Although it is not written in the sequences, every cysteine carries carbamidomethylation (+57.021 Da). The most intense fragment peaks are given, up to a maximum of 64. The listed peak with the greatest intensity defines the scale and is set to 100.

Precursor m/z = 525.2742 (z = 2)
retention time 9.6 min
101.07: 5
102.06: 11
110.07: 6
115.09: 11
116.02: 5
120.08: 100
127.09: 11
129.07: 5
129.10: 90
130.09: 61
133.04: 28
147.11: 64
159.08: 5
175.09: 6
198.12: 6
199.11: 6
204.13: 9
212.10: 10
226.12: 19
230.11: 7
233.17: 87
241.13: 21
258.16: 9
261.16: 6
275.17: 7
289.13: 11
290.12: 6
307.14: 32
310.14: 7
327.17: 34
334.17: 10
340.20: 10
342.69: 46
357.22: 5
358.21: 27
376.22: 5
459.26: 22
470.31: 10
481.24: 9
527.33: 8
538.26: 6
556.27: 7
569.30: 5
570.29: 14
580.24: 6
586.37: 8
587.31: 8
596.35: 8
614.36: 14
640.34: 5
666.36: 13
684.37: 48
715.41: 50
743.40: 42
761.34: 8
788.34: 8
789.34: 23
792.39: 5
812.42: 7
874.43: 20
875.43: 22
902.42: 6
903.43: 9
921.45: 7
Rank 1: TRVLGSECK (high, 99%)
PTMs: only the fixed ones
Calculated mass: 1048.5335 Da
Mass error: +0.3 ppm
Bond coverage: 7 of 8
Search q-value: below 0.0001
Species: Mus musculus
Neutral mass: 1048.534 Da
Assignments:
101.07: 5 (unassigned)
102.06: 11 (E immonium)
110.07: 6 (unassigned)
115.09: 11 (unassigned)
116.02: 5 (unassigned)
120.08: 100 (unassigned)
127.09: 11 (unassigned)
129.07: 5 (unassigned)
129.10: 90 (y_1-H2O)
130.09: 61 (y_1-NH3)
133.04: 28 (C(cam) immonium)
147.11: 64 (y_1)
159.08: 5 (unassigned)
175.09: 6 (unassigned)
198.12: 6 (unassigned)
199.11: 6 (unassigned)
204.13: 9 (unassigned)
212.10: 10 (unassigned)
226.12: 19 (unassigned)
230.11: 7 (unassigned)
233.17: 87 (unassigned)
241.13: 21 (b_2-NH3)
258.16: 9 (b_2)
261.16: 6 (unassigned)
275.17: 7 (unassigned)
289.13: 11 (y_2-H2O)
290.12: 6 (y_2-NH3)
307.14: 32 (y_2)
310.14: 7 (unassigned)
327.17: 34 (unassigned)
334.17: 10 (unassigned)
340.20: 10 (b_3-NH3)
342.69: 46 (unassigned)
357.22: 5 (b_3)
358.21: 27 (unassigned)
376.22: 5 (unassigned)
459.26: 22 (unassigned)
470.31: 10 (b_4)
481.24: 9 (unassigned)
527.33: 8 (b_5)
538.26: 6 (unassigned)
556.27: 7 (unassigned)
569.30: 5 (unassigned)
570.29: 14 (unassigned)
580.24: 6 (y_5)
586.37: 8 (a_6)
587.31: 8 (unassigned)
596.35: 8 (b_6-H2O)
614.36: 14 (b_6)
640.34: 5 (unassigned)
666.36: 13 (unassigned)
684.37: 48 (unassigned)
715.41: 50 (a_7)
743.40: 42 (b_7)
761.34: 8 (unassigned)
788.34: 8 (unassigned)
789.34: 23 (unassigned)
792.39: 5 (y_7)
812.42: 7 (unassigned)
874.43: 20 (unassigned)
875.43: 22 (a_8)
902.42: 6 (unassigned)
903.43: 9 (b_8)
921.45: 7 (unassigned)

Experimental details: Organism of origin: Mus musculus. Experimental condition: fraction: SAX fraction pH 11. The enzyme used for digestion was trypsin. Frag. method: HCD.